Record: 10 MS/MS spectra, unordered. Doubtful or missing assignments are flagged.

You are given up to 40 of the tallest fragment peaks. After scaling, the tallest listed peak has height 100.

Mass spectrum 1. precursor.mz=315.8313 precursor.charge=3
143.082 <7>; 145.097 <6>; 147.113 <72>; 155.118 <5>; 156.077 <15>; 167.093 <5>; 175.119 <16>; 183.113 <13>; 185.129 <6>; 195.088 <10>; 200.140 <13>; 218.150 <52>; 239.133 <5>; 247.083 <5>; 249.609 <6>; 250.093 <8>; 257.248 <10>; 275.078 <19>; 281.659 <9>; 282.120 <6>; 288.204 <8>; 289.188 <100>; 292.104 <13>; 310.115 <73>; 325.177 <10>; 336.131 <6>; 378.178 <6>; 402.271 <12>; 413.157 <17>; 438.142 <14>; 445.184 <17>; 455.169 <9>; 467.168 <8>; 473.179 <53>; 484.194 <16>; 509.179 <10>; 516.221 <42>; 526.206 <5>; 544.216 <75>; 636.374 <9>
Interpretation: DGHYAIAAK
Confidence in the match: 99%
Alternative assignments: none found
What each peak is:
143.082 <7> <internal AA>; 145.097 <6> <y3(2+)>; 147.113 <72> <y1>; 155.118 <5> <none>; 156.077 <15> <none>; 167.093 <5> <internal GH-28>; 175.119 <16> <none>; 183.113 <13> <none>; 185.129 <6> <internal AI>; 195.088 <10> <internal GH>; 200.140 <13> <y2-18>; 218.150 <52> <y2>; 239.133 <5> <none>; 247.083 <5> <none>; 249.609 <6> <none>; 250.093 <8> <none>; 257.248 <10> <none>; 275.078 <19> <none>; 281.659 <9> <none>; 282.120 <6> <a3>; 288.204 <8> <none>; 289.188 <100> <y3>; 292.104 <13> <b3-18>; 310.115 <73> <b3>; 325.177 <10> <none>; 336.131 <6> <none>; 378.178 <6> <none>; 402.271 <12> <y4>; 413.157 <17> <none>; 438.142 <14> <none>; 445.184 <17> <a4>; 455.169 <9> <b4-18>; 467.168 <8> <none>; 473.179 <53> <b4>; 484.194 <16> <none>; 509.179 <10> <none>; 516.221 <42> <a5>; 526.206 <5> <b5-18>; 544.216 <75> <b5>; 636.374 <9> <y6>

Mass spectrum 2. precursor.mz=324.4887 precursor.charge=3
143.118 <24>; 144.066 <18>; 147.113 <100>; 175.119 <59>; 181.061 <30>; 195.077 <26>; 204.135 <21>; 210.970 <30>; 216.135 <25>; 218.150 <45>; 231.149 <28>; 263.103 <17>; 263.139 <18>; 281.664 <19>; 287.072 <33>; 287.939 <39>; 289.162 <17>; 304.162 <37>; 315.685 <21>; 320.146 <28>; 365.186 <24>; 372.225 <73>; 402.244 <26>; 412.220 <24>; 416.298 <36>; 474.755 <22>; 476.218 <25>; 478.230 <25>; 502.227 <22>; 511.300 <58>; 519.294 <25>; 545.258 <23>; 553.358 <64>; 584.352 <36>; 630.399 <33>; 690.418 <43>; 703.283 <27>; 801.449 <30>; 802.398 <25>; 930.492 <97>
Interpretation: SKFDEM[Oxidation]AK
Confidence in the match: 99%
Alternative assignments: none found
What each peak is:
143.118 <24> <none>; 144.066 <18> <none>; 147.113 <100> <y1>; 175.119 <59> <none>; 181.061 <30> <none>; 195.077 <26> <none>; 204.135 <21> <none>; 210.970 <30> <none>; 216.135 <25> <b2>; 218.150 <45> <y2>; 231.149 <28> <none>; 263.103 <17> <none>; 263.139 <18> <none>; 281.664 <19> <none>; 287.072 <33> <none>; 287.939 <39> <none>; 289.162 <17> <none>; 304.162 <37> <none>; 315.685 <21> <none>; 320.146 <28> <none>; 365.186 <24> <y3>; 372.225 <73> <none>; 402.244 <26> <none>; 412.220 <24> <none>; 416.298 <36> <none>; 474.755 <22> <none>; 476.218 <25> <y4-18>; 478.230 <25> <b4>; 502.227 <22> <none>; 511.300 <58> <none>; 519.294 <25> <none>; 545.258 <23> <y5-64>; 553.358 <64> <none>; 584.352 <36> <none>; 630.399 <33> <none>; 690.418 <43> <none>; 703.283 <27> <none>; 801.449 <30> <none>; 802.398 <25> <none>; 930.492 <97> <none>

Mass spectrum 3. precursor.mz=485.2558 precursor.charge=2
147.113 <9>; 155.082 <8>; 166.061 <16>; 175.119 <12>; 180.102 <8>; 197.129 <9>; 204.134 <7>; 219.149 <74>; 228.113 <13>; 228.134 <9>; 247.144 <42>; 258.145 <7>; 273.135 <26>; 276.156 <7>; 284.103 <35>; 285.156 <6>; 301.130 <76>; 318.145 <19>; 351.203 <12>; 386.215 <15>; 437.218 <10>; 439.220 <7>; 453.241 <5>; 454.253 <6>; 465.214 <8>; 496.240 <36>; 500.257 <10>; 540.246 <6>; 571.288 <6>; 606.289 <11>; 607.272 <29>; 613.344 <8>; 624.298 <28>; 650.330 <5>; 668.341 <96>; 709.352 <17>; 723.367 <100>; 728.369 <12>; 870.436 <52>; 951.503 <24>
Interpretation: VFVQGYEK
Confidence in the match: 99%
Alternative assignments: none found
What each peak is:
147.113 <9> <y1>; 155.082 <8> <none>; 166.061 <16> <none>; 175.119 <12> <none>; 180.102 <8> <none>; 197.129 <9> <none>; 204.134 <7> <none>; 219.149 <74> <a2>; 228.113 <13> <none>; 228.134 <9> <internal VQ>; 247.144 <42> <b2>; 258.145 <7> <y2-18>; 273.135 <26> <none>; 276.156 <7> <y2>; 284.103 <35> <none>; 285.156 <6> <internal VQG>; 301.130 <76> <none>; 318.145 <19> <none>; 351.203 <12> <none>; 386.215 <15> <none>; 437.218 <10> <none>; 439.220 <7> <y3>; 453.241 <5> <none>; 454.253 <6> <none>; 465.214 <8> <none>; 496.240 <36> <y4>; 500.257 <10> <none>; 540.246 <6> <none>; 571.288 <6> <none>; 606.289 <11> <y5-18>; 607.272 <29> <y5-17>; 613.344 <8> <none>; 624.298 <28> <y5>; 650.330 <5> <none>; 668.341 <96> <none>; 709.352 <17> <none>; 723.367 <100> <y6>; 728.369 <12> <none>; 870.436 <52> <y7>; 951.503 <24> <none>

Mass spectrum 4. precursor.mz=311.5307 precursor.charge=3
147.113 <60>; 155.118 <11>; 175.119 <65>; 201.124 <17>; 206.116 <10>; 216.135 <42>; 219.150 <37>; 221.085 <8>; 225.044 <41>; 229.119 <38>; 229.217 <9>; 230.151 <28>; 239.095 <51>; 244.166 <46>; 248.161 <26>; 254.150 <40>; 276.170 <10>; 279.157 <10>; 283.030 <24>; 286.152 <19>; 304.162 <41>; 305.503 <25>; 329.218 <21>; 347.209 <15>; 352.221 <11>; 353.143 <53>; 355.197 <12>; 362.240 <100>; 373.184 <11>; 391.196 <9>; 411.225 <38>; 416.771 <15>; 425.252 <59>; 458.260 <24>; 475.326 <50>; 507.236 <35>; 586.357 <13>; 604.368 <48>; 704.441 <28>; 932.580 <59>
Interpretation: TKVEISKK
Confidence in the match: 99%
Alternative assignments: none found
What each peak is:
147.113 <60> <y1>; 155.118 <11> <none>; 175.119 <65> <none>; 201.124 <17> <none>; 206.116 <10> <none>; 216.135 <42> <none>; 219.150 <37> <none>; 221.085 <8> <none>; 225.044 <41> <none>; 229.119 <38> <none>; 229.217 <9> <none>; 230.151 <28> <b2>; 239.095 <51> <none>; 244.166 <46> <none>; 248.161 <26> <none>; 254.150 <40> <none>; 276.170 <10> <none>; 279.157 <10> <none>; 283.030 <24> <none>; 286.152 <19> <none>; 304.162 <41> <none>; 305.503 <25> <none>; 329.218 <21> <b3>; 347.209 <15> <none>; 352.221 <11> <y6(2+)>; 353.143 <53> <none>; 355.197 <12> <none>; 362.240 <100> <y3>; 373.184 <11> <none>; 391.196 <9> <none>; 411.225 <38> <none>; 416.771 <15> <none>; 425.252 <59> <none>; 458.260 <24> <b4>; 475.326 <50> <y4>; 507.236 <35> <none>; 586.357 <13> <y5-18>; 604.368 <48> <y5>; 704.441 <28> <none>; 932.580 <59> <prec>

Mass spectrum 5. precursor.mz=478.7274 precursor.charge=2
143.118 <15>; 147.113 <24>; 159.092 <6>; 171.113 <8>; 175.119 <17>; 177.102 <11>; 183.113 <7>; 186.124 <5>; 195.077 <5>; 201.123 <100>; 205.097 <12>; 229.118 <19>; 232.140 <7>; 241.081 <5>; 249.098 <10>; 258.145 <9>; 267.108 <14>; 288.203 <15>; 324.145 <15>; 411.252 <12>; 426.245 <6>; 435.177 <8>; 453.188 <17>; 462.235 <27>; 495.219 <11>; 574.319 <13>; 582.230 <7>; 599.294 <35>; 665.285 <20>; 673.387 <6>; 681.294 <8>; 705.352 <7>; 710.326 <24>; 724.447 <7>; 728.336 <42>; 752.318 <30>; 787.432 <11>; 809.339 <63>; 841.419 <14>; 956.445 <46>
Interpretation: DLEHWEK
Confidence in the match: 99%
Alternative assignments: none found
What each peak is:
143.118 <15> <none>; 147.113 <24> <y1>; 159.092 <6> <imm(W)>; 171.113 <8> <none>; 175.119 <17> <none>; 177.102 <11> <none>; 183.113 <7> <none>; 186.124 <5> <none>; 195.077 <5> <none>; 201.123 <100> <a2>; 205.097 <12> <none>; 229.118 <19> <b2>; 232.140 <7> <none>; 241.081 <5> <none>; 249.098 <10> <internal EH-18>; 258.145 <9> <y2-18>; 267.108 <14> <internal EH>; 288.203 <15> <none>; 324.145 <15> <internal HW>; 411.252 <12> <none>; 426.245 <6> <none>; 435.177 <8> <internal EHW-18>; 453.188 <17> <internal EHW>; 462.235 <27> <y3>; 495.219 <11> <b4>; 574.319 <13> <none>; 582.230 <7> <internal EHWE>; 599.294 <35> <y4>; 665.285 <20> <none>; 673.387 <6> <none>; 681.294 <8> <b5>; 705.352 <7> <none>; 710.326 <24> <y5-18>; 724.447 <7> <none>; 728.336 <42> <y5>; 752.318 <30> <none>; 787.432 <11> <none>; 809.339 <63> <none>; 841.419 <14> <y6>; 956.445 <46> <prec>

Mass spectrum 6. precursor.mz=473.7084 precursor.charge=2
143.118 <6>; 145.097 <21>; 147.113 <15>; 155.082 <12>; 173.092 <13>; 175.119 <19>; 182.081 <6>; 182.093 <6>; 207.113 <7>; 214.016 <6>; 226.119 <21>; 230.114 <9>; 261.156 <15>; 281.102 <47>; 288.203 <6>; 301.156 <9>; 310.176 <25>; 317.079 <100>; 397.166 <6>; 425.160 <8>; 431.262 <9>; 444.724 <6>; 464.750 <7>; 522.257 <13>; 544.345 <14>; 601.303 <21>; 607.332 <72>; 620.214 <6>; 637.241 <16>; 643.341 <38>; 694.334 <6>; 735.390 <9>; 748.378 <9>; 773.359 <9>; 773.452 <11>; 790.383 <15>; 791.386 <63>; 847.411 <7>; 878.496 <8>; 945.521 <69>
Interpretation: [Acetyl]-MNHPDYK
Confidence in the match: 90%
Alternative assignments: none found
What each peak is:
143.118 <6> <none>; 145.097 <21> <none>; 147.113 <15> <y1>; 155.082 <12> <none>; 173.092 <13> <none>; 175.119 <19> <none>; 182.081 <6> <none>; 182.093 <6> <none>; 207.113 <7> <none>; 214.016 <6> <none>; 226.119 <21> <none>; 230.114 <9> <none>; 261.156 <15> <none>; 281.102 <47> <none>; 288.203 <6> <none>; 301.156 <9> <none>; 310.176 <25> <y2>; 317.079 <100> <none>; 397.166 <6> <a3>; 425.160 <8> <b3>; 431.262 <9> <none>; 444.724 <6> <none>; 464.750 <7> <none>; 522.257 <13> <y4>; 544.345 <14> <none>; 601.303 <21> <none>; 607.332 <72> <none>; 620.214 <6> <b5-17>; 637.241 <16> <b5>; 643.341 <38> <none>; 694.334 <6> <none>; 735.390 <9> <none>; 748.378 <9> <none>; 773.359 <9> <y6>; 773.452 <11> <none>; 790.383 <15> <none>; 791.386 <63> <none>; 847.411 <7> <none>; 878.496 <8> <none>; 945.521 <69> <none>

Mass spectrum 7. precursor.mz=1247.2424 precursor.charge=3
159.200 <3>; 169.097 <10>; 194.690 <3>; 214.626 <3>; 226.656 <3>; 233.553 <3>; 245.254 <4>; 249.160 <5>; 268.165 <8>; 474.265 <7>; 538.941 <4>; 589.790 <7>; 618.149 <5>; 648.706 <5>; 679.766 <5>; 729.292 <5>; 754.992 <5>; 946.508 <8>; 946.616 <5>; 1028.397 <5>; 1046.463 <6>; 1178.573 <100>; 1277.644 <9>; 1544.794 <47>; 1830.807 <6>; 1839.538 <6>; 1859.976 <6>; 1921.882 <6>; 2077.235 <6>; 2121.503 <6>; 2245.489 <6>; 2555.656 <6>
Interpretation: QEQAAVEDSGPGEINEDDPDVPAVVPLSEYDAVER
Confidence in the match: 60%
Alternative assignments: none found
What each peak is:
159.200 <3> <none>; 169.097 <10> <internal PA>; 194.690 <3> <none>; 214.626 <3> <none>; 226.656 <3> <none>; 233.553 <3> <none>; 245.254 <4> <none>; 249.160 <5> <none>; 268.165 <8> <internal VPA>; 474.265 <7> <y4>; 538.941 <4> <none>; 589.790 <7> <y10(2+)>; 618.149 <5> <none>; 648.706 <5> <none>; 679.766 <5> <none>; 729.292 <5> <none>; 754.992 <5> <none>; 946.508 <8> <none>; 946.616 <5> <none>; 1028.397 <5> <none>; 1046.463 <6> <none>; 1178.573 <100> <y10>; 1277.644 <9> <y11>; 1544.794 <47> <y14>; 1830.807 <6> <none>; 1839.538 <6> <none>; 1859.976 <6> <none>; 1921.882 <6> <none>; 2077.235 <6> <none>; 2121.503 <6> <none>; 2245.489 <6> <none>; 2555.656 <6> <none>

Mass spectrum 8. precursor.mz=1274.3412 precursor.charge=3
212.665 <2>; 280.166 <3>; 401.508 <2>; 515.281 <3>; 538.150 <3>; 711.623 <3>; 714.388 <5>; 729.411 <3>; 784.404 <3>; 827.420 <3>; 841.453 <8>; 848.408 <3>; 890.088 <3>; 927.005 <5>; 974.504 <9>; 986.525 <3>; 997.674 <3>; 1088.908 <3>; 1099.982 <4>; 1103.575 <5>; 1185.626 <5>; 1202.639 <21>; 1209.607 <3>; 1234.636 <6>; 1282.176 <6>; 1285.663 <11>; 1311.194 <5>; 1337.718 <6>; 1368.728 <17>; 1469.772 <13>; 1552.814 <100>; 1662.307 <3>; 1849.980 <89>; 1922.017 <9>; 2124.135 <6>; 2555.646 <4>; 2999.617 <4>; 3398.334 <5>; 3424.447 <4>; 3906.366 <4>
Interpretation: LTGLEAQNLYVGPQTITTAPSLPGLFGNSTLSPHPTK
Confidence in the match: 60%
Alternative assignments: none found
What each peak is:
212.665 <2> <none>; 280.166 <3> <none>; 401.508 <2> <none>; 515.281 <3> <none>; 538.150 <3> <none>; 711.623 <3> <none>; 714.388 <5> <none>; 729.411 <3> <none>; 784.404 <3> <none>; 827.420 <3> <b8>; 841.453 <8> <none>; 848.408 <3> <none>; 890.088 <3> <none>; 927.005 <5> <none>; 974.504 <9> <none>; 986.525 <3> <none>; 997.674 <3> <none>; 1088.908 <3> <none>; 1099.982 <4> <none>; 1103.575 <5> <b10>; 1185.626 <5> <b11-17>; 1202.639 <21> <b11>; 1209.607 <3> <none>; 1234.636 <6> <none>; 1282.176 <6> <none>; 1285.663 <11> <y12>; 1311.194 <5> <none>; 1337.718 <6> <none>; 1368.728 <17> <none>; 1469.772 <13> <none>; 1552.814 <100> <y15>; 1662.307 <3> <none>; 1849.980 <89> <y18>; 1922.017 <9> <none>; 2124.135 <6> <none>; 2555.646 <4> <none>; 2999.617 <4> <none>; 3398.334 <5> <none>; 3424.447 <4> <none>; 3906.366 <4> <none>

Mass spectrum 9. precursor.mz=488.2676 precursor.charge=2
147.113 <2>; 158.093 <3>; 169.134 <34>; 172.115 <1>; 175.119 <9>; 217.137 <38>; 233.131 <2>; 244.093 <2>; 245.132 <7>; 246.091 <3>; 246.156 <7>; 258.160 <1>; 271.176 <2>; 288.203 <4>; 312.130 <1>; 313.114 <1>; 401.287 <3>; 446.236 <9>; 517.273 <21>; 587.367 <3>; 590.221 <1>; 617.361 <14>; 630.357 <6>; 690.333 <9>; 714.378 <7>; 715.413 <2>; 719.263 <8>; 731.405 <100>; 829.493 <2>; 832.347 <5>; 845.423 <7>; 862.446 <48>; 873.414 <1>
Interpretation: IMNESILR
Confidence in the match: 99%
Alternative assignments: none found
What each peak is:
147.113 <2> <none>; 158.093 <3> <y1-17>; 169.134 <34> <none>; 172.115 <1> <none>; 175.119 <9> <y1>; 217.137 <38> <a2>; 233.131 <2> <none>; 244.093 <2> <internal NE>; 245.132 <7> <b2>; 246.091 <3> <internal MN>; 246.156 <7> <none>; 258.160 <1> <none>; 271.176 <2> <y2-17>; 288.203 <4> <y2>; 312.130 <1> <none>; 313.114 <1> <none>; 401.287 <3> <y3>; 446.236 <9> <none>; 517.273 <21> <none>; 587.367 <3> <none>; 590.221 <1> <none>; 617.361 <14> <y5>; 630.357 <6> <none>; 690.333 <9> <none>; 714.378 <7> <y6-17>; 715.413 <2> <none>; 719.263 <8> <none>; 731.405 <100> <y6>; 829.493 <2> <none>; 832.347 <5> <none>; 845.423 <7> <y7-17>; 862.446 <48> <y7>; 873.414 <1> <none>

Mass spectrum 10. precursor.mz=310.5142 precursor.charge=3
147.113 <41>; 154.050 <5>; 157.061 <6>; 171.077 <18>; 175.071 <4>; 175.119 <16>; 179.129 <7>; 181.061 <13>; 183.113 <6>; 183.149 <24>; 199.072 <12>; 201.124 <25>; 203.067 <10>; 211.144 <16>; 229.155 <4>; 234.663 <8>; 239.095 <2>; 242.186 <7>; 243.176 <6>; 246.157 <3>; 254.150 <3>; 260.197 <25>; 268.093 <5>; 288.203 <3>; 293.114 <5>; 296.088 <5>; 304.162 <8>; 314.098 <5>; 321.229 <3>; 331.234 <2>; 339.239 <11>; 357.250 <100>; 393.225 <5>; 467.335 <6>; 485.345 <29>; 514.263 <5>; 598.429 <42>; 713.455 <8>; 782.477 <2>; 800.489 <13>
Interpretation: ESDIKPLK
Confidence in the match: 99%
Alternative assignments: none found
What each peak is:
147.113 <41> <y1>; 154.050 <5> <none>; 157.061 <6> <none>; 171.077 <18> <none>; 175.071 <4> <internal SD-28>; 175.119 <16> <none>; 179.129 <7> <y3(2+)>; 181.061 <13> <none>; 183.113 <6> <none>; 183.149 <24> <internal PL-28>; 199.072 <12> <b2-18>; 201.124 <25> <none>; 203.067 <10> <internal SD>; 211.144 <16> <internal PL>; 229.155 <4> <none>; 234.663 <8> <y4-17(2+)>; 239.095 <2> <none>; 242.186 <7> <y2-18>; 243.176 <6> <y4(2+)>; 246.157 <3> <none>; 254.150 <3> <none>; 260.197 <25> <y2>; 268.093 <5> <none>; 288.203 <3> <none>; 293.114 <5> <none>; 296.088 <5> <none>; 304.162 <8> <none>; 314.098 <5> <b3-18>; 321.229 <3> <none>; 331.234 <2> <none>; 339.239 <11> <y3-18>; 357.250 <100> <y3>; 393.225 <5> <none>; 467.335 <6> <y4-18>; 485.345 <29> <y4>; 514.263 <5> <none>; 598.429 <42> <y5>; 713.455 <8> <y6>; 782.477 <2> <y7-18>; 800.489 <13> <y7>

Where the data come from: Taxon: Mus musculus. Proteolysis was carried out with trypsin. The mass spectrometer used for acquisition was Q Exactive HF. Multiply charged fragments may be listed at their singly charged m/z, since the data were charge-deconvoluted.